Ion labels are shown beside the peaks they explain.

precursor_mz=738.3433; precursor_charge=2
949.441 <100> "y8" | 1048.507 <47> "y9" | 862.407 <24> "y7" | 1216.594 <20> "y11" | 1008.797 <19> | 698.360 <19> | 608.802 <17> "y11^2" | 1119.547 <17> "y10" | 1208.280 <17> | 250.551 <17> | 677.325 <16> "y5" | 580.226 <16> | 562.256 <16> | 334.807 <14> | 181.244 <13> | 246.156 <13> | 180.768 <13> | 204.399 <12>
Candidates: {"DGSPAVSGQPM(diox)LER": "very weak"}
Precursor neutral mass: 1474.672 Da

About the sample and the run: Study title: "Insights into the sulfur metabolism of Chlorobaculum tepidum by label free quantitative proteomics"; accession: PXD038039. The sample material stems from Chlorobaculum tepidum TLS. The sample: material: extracellular sulfur globules; time: 40 hours post incubation. The digestion used trypsin. MS/MS fragmentation: HCD.